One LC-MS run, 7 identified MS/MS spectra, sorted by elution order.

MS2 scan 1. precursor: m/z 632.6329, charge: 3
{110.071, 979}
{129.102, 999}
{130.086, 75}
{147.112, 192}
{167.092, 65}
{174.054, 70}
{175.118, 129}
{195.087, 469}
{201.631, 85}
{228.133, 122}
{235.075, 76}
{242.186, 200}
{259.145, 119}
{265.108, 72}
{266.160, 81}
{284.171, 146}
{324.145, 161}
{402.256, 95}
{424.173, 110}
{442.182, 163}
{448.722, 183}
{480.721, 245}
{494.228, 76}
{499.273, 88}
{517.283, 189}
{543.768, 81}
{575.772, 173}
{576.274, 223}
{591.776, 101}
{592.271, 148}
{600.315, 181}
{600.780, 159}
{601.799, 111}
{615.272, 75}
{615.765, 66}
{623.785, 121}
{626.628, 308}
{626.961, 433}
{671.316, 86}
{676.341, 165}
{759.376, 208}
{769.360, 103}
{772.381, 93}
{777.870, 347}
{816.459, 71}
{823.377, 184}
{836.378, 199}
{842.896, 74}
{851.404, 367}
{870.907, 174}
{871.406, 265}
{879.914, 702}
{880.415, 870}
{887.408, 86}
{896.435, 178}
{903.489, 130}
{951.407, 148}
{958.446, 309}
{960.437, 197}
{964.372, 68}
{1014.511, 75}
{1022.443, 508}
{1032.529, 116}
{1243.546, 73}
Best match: HGFGGVGQTTHGQDDRAR
Match confidence: probable
Alternatives: none found
Modifications: none
Formula: C77H118N30O27
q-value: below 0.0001
Peak assignments:
{110.071, 979} = H immonium
{129.102, 999} = ?
{130.086, 75} = ?
{147.112, 192} = ?
{167.092, 65} = a2
{174.054, 70} = ?
{175.118, 129} = y1
{195.087, 469} = b2
{201.631, 85} = y3++
{228.133, 122} = ?
{235.075, 76} = ?
{242.186, 200} = ?
{259.145, 119} = y4++
{265.108, 72} = ?
{266.160, 81} = ?
{284.171, 146} = ?
{324.145, 161} = b3-H2O
{402.256, 95} = y3
{424.173, 110} = ?
{442.182, 163} = ?
{448.722, 183} = ?
{480.721, 245} = ?
{494.228, 76} = ?
{499.273, 88} = y4-H2O
{517.283, 189} = y4
{543.768, 81} = ?
{575.772, 173} = ?
{576.274, 223} = ?
{591.776, 101} = ?
{592.271, 148} = ?
{600.315, 181} = ?
{600.780, 159} = ?
{601.799, 111} = ?
{615.272, 75} = ?
{615.765, 66} = ?
{623.785, 121} = b13-H2O++
{626.628, 308} = prec-H2O+++
{626.961, 433} = prec-NH3+++
{671.316, 86} = y12++
{676.341, 165} = ?
{759.376, 208} = ?
{769.360, 103} = y15-NH3++
{772.381, 93} = ?
{777.870, 347} = y15++
{816.459, 71} = ?
{823.377, 184} = b9-H2O
{836.378, 199} = ?
{842.896, 74} = y16-NH3++
{851.404, 367} = y16++
{870.907, 174} = y17-H2O++
{871.406, 265} = y17-NH3++
{879.914, 702} = y17++
{880.415, 870} = y17++ iso1
{887.408, 86} = ?
{896.435, 178} = ?
{903.489, 130} = ?
{951.407, 148} = ?
{958.446, 309} = ?
{960.437, 197} = ?
{964.372, 68} = ?
{1014.511, 75} = ?
{1022.443, 508} = ?
{1032.529, 116} = ?
{1243.546, 73} = ?

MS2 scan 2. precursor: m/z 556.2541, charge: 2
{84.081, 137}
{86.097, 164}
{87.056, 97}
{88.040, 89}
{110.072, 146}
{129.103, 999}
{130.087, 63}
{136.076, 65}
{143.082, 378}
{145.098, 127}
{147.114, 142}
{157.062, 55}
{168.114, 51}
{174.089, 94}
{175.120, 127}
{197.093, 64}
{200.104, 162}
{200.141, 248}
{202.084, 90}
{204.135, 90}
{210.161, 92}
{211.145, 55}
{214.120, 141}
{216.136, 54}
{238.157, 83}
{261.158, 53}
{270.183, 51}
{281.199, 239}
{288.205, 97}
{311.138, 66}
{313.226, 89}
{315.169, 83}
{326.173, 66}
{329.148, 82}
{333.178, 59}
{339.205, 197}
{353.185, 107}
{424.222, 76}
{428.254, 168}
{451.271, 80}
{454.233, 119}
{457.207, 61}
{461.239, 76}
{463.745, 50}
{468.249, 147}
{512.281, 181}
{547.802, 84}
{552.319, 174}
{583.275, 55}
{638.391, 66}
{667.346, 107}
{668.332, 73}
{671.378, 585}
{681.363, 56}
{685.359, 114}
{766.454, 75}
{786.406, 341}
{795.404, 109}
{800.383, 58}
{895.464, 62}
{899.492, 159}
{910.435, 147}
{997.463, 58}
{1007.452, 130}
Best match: NSDNETYLR
Match confidence: secure
Alternatives: none found
Modifications: none
Formula: C45H70N14O19
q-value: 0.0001
Peak assignments:
{84.081, 137} = ?
{86.097, 164} = L/I immonium
{87.056, 97} = a1
{88.040, 89} = D immonium
{110.072, 146} = ?
{129.103, 999} = ?
{130.087, 63} = ?
{136.076, 65} = Y immonium
{143.082, 378} = ?
{145.098, 127} = ?
{147.114, 142} = ?
{157.062, 55} = ?
{168.114, 51} = ?
{174.089, 94} = a2
{175.120, 127} = y1
{197.093, 64} = ?
{200.104, 162} = ?
{200.141, 248} = ?
{202.084, 90} = b2
{204.135, 90} = ?
{210.161, 92} = ?
{211.145, 55} = ?
{214.120, 141} = ?
{216.136, 54} = ?
{238.157, 83} = ?
{261.158, 53} = ?
{270.183, 51} = ?
{281.199, 239} = ?
{288.205, 97} = y2
{311.138, 66} = ?
{313.226, 89} = ?
{315.169, 83} = ?
{326.173, 66} = ?
{329.148, 82} = ?
{333.178, 59} = ?
{339.205, 197} = ?
{353.185, 107} = ?
{424.222, 76} = ?
{428.254, 168} = ?
{451.271, 80} = y3
{454.233, 119} = ?
{457.207, 61} = ?
{461.239, 76} = ?
{463.745, 50} = ?
{468.249, 147} = ?
{512.281, 181} = ?
{547.802, 84} = ?
{552.319, 174} = y4
{583.275, 55} = ?
{638.391, 66} = ?
{667.346, 107} = ?
{668.332, 73} = ?
{671.378, 585} = ?
{681.363, 56} = y5
{685.359, 114} = ?
{766.454, 75} = ?
{786.406, 341} = ?
{795.404, 109} = y6
{800.383, 58} = ?
{895.464, 62} = ?
{899.492, 159} = ?
{910.435, 147} = y7
{997.463, 58} = y8
{1007.452, 130} = ?

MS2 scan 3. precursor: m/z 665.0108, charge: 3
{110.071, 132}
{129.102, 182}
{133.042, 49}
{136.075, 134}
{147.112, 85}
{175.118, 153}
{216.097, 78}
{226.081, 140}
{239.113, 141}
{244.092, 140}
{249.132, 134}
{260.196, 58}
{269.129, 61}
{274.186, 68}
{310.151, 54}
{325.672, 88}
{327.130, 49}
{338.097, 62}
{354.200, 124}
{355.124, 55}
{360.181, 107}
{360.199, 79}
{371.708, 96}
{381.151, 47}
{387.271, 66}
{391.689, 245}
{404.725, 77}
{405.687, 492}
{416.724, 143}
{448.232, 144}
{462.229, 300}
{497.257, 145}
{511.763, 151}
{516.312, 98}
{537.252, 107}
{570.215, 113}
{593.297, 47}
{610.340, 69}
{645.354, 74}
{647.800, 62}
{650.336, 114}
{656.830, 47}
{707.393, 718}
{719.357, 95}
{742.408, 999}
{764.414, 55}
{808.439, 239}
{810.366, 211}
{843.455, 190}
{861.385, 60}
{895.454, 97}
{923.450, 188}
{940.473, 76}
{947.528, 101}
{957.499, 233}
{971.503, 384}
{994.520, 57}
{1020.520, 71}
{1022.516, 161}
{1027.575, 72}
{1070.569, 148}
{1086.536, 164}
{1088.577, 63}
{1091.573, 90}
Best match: RQHDLC[Carbamidomethyl]IVYTPLHGAGR
Match confidence: secure
Alternatives: none found
Modifications: carbamidomethylation on C6
Formula: C86H137N29O24S
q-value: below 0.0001
Peak assignments:
{110.071, 132} = H immonium
{129.102, 182} = ?
{133.042, 49} = C(cam) immonium
{136.075, 134} = Y immonium
{147.112, 85} = ?
{175.118, 153} = y1
{216.097, 78} = ?
{226.081, 140} = ?
{239.113, 141} = ?
{244.092, 140} = ?
{249.132, 134} = y5++
{260.196, 58} = ?
{269.129, 61} = b4++
{274.186, 68} = ?
{310.151, 54} = ?
{325.672, 88} = b5++
{327.130, 49} = ?
{338.097, 62} = ?
{354.200, 124} = y7++
{355.124, 55} = ?
{360.181, 107} = ?
{360.199, 79} = y4
{371.708, 96} = ?
{381.151, 47} = int. QHD
{387.271, 66} = ?
{391.689, 245} = ?
{404.725, 77} = y8++
{405.687, 492} = b6++
{416.724, 143} = ?
{448.232, 144} = ?
{462.229, 300} = b7++
{497.257, 145} = y5
{511.763, 151} = b8++
{516.312, 98} = ?
{537.252, 107} = b4
{570.215, 113} = ?
{593.297, 47} = b9++
{610.340, 69} = y6
{645.354, 74} = ?
{647.800, 62} = ?
{650.336, 114} = b5
{656.830, 47} = ?
{707.393, 718} = y7
{719.357, 95} = ?
{742.408, 999} = ?
{764.414, 55} = ?
{808.439, 239} = y8
{810.366, 211} = b6
{843.455, 190} = ?
{861.385, 60} = ?
{895.454, 97} = a7
{923.450, 188} = b7
{940.473, 76} = ?
{947.528, 101} = ?
{957.499, 233} = ?
{971.503, 384} = y9
{994.520, 57} = a8
{1020.520, 71} = ?
{1022.516, 161} = b8
{1027.575, 72} = ?
{1070.569, 148} = y10
{1086.536, 164} = ?
{1088.577, 63} = ?
{1091.573, 90} = ?
Probably mixed in: ENENTPEELVR (2+, m/z 665.32): b2 244.09, y2 274.19, y3 387.27, y4 516.31, y5 645.35, y6 742.41, y7 843.46, y8 957.50, y9 1086.54

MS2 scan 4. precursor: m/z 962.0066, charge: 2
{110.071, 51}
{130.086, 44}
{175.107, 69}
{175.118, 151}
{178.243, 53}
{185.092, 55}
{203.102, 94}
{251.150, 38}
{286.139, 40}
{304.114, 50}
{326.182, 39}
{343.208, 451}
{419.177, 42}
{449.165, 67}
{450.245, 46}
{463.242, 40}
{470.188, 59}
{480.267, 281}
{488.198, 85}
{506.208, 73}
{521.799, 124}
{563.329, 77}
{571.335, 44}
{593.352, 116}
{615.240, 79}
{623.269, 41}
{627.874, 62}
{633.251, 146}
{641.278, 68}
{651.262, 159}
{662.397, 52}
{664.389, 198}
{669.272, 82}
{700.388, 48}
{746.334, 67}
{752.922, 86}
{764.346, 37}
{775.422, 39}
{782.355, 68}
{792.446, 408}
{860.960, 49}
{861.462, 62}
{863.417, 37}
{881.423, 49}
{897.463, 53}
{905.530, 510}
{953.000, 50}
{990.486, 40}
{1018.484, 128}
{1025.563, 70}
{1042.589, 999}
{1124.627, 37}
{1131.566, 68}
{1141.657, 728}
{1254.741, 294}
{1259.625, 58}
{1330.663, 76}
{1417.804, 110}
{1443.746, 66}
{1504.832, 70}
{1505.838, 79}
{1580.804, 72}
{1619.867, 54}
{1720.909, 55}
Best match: TTTDSYIVHLQAIHPAR
Match confidence: secure
Alternatives: none found
Modifications: none
Formula: C85H135N25O26
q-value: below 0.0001
Peak assignments:
{110.071, 51} = H immonium
{130.086, 44} = ?
{175.107, 69} = a2
{175.118, 151} = y1
{178.243, 53} = ?
{185.092, 55} = b2-H2O
{203.102, 94} = b2
{251.150, 38} = int. HL
{286.139, 40} = b3-H2O
{304.114, 50} = int. TDS
{326.182, 39} = y3-NH3
{343.208, 451} = y3
{419.177, 42} = b4
{449.165, 67} = ?
{450.245, 46} = int. HLQA
{463.242, 40} = y4-NH3
{470.188, 59} = ?
{480.267, 281} = y4
{488.198, 85} = b5-H2O
{506.208, 73} = b5
{521.799, 124} = y9++
{563.329, 77} = ?
{571.335, 44} = y10++
{593.352, 116} = y5
{615.240, 79} = ?
{623.269, 41} = ?
{627.874, 62} = y11++
{633.251, 146} = ?
{641.278, 68} = a6
{651.262, 159} = b6-H2O
{662.397, 52} = ?
{664.389, 198} = y6
{669.272, 82} = b6
{700.388, 48} = ?
{746.334, 67} = ?
{752.922, 86} = y13++
{764.346, 37} = b7-H2O
{775.422, 39} = y7-NH3
{782.355, 68} = b7
{792.446, 408} = y7
{860.960, 49} = y15++
{861.462, 62} = y15++ iso1
{863.417, 37} = b8-H2O
{881.423, 49} = b8
{897.463, 53} = ?
{905.530, 510} = y8
{953.000, 50} = prec-H2O++
{990.486, 40} = a9
{1018.484, 128} = b9
{1025.563, 70} = y9-NH3
{1042.589, 999} = y9
{1124.627, 37} = y10-NH3
{1131.566, 68} = b10
{1141.657, 728} = y10
{1254.741, 294} = y11
{1259.625, 58} = b11
{1330.663, 76} = b12
{1417.804, 110} = y12
{1443.746, 66} = b13
{1504.832, 70} = y13
{1505.838, 79} = y13 iso1
{1580.804, 72} = b14
{1619.867, 54} = y14
{1720.909, 55} = y15

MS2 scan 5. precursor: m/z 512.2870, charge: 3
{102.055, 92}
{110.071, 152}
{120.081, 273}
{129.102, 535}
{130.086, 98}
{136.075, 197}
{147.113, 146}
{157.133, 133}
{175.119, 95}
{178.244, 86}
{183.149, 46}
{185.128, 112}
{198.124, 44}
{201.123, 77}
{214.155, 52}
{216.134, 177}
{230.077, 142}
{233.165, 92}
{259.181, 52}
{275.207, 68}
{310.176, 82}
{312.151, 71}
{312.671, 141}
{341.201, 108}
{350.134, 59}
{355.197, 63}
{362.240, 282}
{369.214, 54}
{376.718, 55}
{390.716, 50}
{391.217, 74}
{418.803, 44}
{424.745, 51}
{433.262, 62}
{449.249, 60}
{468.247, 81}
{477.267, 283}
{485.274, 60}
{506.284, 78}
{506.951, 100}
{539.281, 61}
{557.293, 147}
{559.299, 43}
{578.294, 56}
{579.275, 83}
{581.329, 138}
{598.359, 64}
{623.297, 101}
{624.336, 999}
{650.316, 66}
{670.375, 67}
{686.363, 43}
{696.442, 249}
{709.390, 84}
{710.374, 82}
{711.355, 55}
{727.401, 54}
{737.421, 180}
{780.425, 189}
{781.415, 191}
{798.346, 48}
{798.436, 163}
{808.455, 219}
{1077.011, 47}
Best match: QLKDIEAIFDSKK
Match confidence: secure
Alternatives: none found
Modifications: none
Formula: C69H115N17O22
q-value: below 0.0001
Peak assignments:
{102.055, 92} = E immonium
{110.071, 152} = ?
{120.081, 273} = F immonium
{129.102, 535} = y1-H2O
{130.086, 98} = y1-NH3
{136.075, 197} = ?
{147.113, 146} = y1
{157.133, 133} = int. AI-CO
{175.119, 95} = ?
{178.244, 86} = ?
{183.149, 46} = ?
{185.128, 112} = int. AI
{198.124, 44} = int. SK-H2O
{201.123, 77} = ?
{214.155, 52} = a2
{216.134, 177} = int. SK
{230.077, 142} = ?
{233.165, 92} = ?
{259.181, 52} = ?
{275.207, 68} = y2
{310.176, 82} = ?
{312.151, 71} = ?
{312.671, 141} = y5++
{341.201, 108} = ?
{350.134, 59} = int. FDS
{355.197, 63} = b6-H2O++
{362.240, 282} = y3
{369.214, 54} = y6++
{376.718, 55} = ?
{390.716, 50} = b7-H2O++
{391.217, 74} = ?
{418.803, 44} = ?
{424.745, 51} = ?
{433.262, 62} = ?
{449.249, 60} = ?
{468.247, 81} = b4-NH3
{477.267, 283} = y4
{485.274, 60} = b4
{506.284, 78} = prec-H2O+++
{506.951, 100} = ?
{539.281, 61} = ?
{557.293, 147} = ?
{559.299, 43} = ?
{578.294, 56} = ?
{579.275, 83} = ?
{581.329, 138} = b5-NH3
{598.359, 64} = b5
{623.297, 101} = ?
{624.336, 999} = y5
{650.316, 66} = ?
{670.375, 67} = ?
{686.363, 43} = b12-NH3++
{696.442, 249} = ?
{709.390, 84} = b6-H2O
{710.374, 82} = b6-NH3
{711.355, 55} = ?
{727.401, 54} = b6
{737.421, 180} = y6
{780.425, 189} = b7-H2O
{781.415, 191} = b7-NH3
{798.346, 48} = ?
{798.436, 163} = b7
{808.455, 219} = y7
{1077.011, 47} = ?

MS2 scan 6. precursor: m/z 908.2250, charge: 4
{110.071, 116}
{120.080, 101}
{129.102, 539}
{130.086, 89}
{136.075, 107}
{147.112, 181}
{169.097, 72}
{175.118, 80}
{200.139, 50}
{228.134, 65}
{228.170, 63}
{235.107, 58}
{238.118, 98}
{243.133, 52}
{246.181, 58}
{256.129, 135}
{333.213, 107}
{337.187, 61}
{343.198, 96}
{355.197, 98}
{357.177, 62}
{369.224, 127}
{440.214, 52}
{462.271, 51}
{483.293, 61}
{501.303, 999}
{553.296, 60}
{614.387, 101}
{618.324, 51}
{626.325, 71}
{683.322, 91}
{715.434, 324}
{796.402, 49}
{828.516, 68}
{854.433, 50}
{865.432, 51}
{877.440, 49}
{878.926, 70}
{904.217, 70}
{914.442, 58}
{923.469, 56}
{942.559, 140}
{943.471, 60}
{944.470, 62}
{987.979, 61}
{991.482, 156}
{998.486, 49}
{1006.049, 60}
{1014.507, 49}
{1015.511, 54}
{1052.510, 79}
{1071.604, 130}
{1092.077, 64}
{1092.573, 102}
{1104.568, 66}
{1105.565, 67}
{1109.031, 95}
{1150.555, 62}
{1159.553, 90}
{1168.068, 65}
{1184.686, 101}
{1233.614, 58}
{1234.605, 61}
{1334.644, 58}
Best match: KVDFQGTTNLETIGDHAFQNTKLENITIPASVK
Match confidence: secure
Alternatives: none found
Modifications: none
Formula: C160H257N43O53
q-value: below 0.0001
Peak assignments:
{110.071, 116} = H immonium
{120.080, 101} = F immonium
{129.102, 539} = y1-H2O
{130.086, 89} = y1-NH3
{136.075, 107} = ?
{147.112, 181} = y1
{169.097, 72} = int. PA
{175.118, 80} = ?
{200.139, 50} = int. NL-CO
{228.134, 65} = int. NL
{228.170, 63} = b2
{235.107, 58} = ?
{238.118, 98} = int. PAS-H2O
{243.133, 52} = int. LE
{246.181, 58} = y2
{256.129, 135} = int. PAS
{333.213, 107} = y3
{337.187, 61} = ?
{343.198, 96} = b3
{355.197, 98} = int. PASV
{357.177, 62} = int. NLE
{369.224, 127} = ?
{440.214, 52} = ?
{462.271, 51} = ?
{483.293, 61} = y5-H2O
{501.303, 999} = y5
{553.296, 60} = ?
{614.387, 101} = y6
{618.324, 51} = b5
{626.325, 71} = ?
{683.322, 91} = ?
{715.434, 324} = y7
{796.402, 49} = ?
{828.516, 68} = y8
{854.433, 50} = ?
{865.432, 51} = ?
{877.440, 49} = b8
{878.926, 70} = b16++
{904.217, 70} = ?
{914.442, 58} = b17++
{923.469, 56} = ?
{942.559, 140} = y9
{943.471, 60} = ?
{944.470, 62} = ?
{987.979, 61} = b18++
{991.482, 156} = b9
{998.486, 49} = ?
{1006.049, 60} = y18++
{1014.507, 49} = ?
{1015.511, 54} = ?
{1052.510, 79} = ?
{1071.604, 130} = y10
{1092.077, 64} = y20++
{1092.573, 102} = y20++ iso1
{1104.568, 66} = b10
{1105.565, 67} = b10 iso1
{1109.031, 95} = b20++
{1150.555, 62} = b21-H2O++
{1159.553, 90} = b21++
{1168.068, 65} = ?
{1184.686, 101} = y11
{1233.614, 58} = b11
{1234.605, 61} = ?
{1334.644, 58} = ?

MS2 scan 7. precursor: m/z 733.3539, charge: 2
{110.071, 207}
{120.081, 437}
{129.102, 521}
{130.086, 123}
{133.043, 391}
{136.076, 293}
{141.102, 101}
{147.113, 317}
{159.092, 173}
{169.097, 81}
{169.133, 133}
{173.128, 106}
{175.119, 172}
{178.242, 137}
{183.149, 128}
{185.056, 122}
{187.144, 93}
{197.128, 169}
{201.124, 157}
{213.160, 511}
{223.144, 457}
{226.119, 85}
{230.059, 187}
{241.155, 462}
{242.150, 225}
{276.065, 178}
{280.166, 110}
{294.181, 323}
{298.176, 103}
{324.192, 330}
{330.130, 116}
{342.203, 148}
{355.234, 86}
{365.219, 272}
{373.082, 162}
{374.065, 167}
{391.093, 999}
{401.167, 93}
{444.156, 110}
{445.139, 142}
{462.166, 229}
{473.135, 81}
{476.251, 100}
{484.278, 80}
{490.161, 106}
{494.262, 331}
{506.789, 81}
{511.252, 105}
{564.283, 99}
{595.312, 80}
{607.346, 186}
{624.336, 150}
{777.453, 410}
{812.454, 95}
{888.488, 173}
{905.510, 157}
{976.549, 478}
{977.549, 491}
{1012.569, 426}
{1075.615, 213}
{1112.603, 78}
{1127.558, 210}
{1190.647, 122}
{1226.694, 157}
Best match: C[Carbamidomethyl]DDVAQGLIEAFK
Match confidence: secure
Alternatives: none found
Modifications: carbamidomethylation on C1
Formula: C63H100N16O22S
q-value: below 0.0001
Peak assignments:
{110.071, 207} = ?
{120.081, 437} = F immonium
{129.102, 521} = y1-H2O
{130.086, 123} = y1-NH3
{133.043, 391} = a1
{136.076, 293} = ?
{141.102, 101} = ?
{147.113, 317} = y1
{159.092, 173} = ?
{169.097, 81} = ?
{169.133, 133} = ?
{173.128, 106} = ?
{175.119, 172} = ?
{178.242, 137} = ?
{183.149, 128} = ?
{185.056, 122} = ?
{187.144, 93} = ?
{197.128, 169} = ?
{201.124, 157} = ?
{213.160, 511} = ?
{223.144, 457} = ?
{226.119, 85} = ?
{230.059, 187} = ?
{241.155, 462} = ?
{242.150, 225} = ?
{276.065, 178} = b2
{280.166, 110} = ?
{294.181, 323} = y2
{298.176, 103} = ?
{324.192, 330} = ?
{330.130, 116} = int. DDV
{342.203, 148} = ?
{355.234, 86} = ?
{365.219, 272} = y3
{373.082, 162} = b3-H2O
{374.065, 167} = ?
{391.093, 999} = b3
{401.167, 93} = int. DDVA
{444.156, 110} = ?
{445.139, 142} = ?
{462.166, 229} = a4
{473.135, 81} = ?
{476.251, 100} = y4-H2O
{484.278, 80} = ?
{490.161, 106} = b4
{494.262, 331} = y4
{506.789, 81} = ?
{511.252, 105} = ?
{564.283, 99} = ?
{595.312, 80} = ?
{607.346, 186} = y5
{624.336, 150} = ?
{777.453, 410} = y7
{812.454, 95} = ?
{888.488, 173} = y8-NH3
{905.510, 157} = y8
{976.549, 478} = y9
{977.549, 491} = y9 iso1
{1012.569, 426} = ?
{1075.615, 213} = y10
{1112.603, 78} = ?
{1127.558, 210} = ?
{1190.647, 122} = y11
{1226.694, 157} = ?

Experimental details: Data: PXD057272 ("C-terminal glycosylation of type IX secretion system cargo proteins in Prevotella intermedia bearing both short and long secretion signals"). Biological source: Prevotella intermedia ATCC 25611 = DSM 20706. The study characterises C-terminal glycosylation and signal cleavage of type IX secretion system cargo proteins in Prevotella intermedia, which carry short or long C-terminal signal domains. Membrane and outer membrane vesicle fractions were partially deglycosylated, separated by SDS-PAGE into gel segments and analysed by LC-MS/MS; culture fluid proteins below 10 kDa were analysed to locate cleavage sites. Recorded for this sample: strain: ATCC 25611; medium: brain-heart infusion and tryptic soy broth with hemin, vitamin K and cysteine; time: 24 h growth. Proteolysis: trypsin. Which instrument? Orbitrap Fusion Lumos.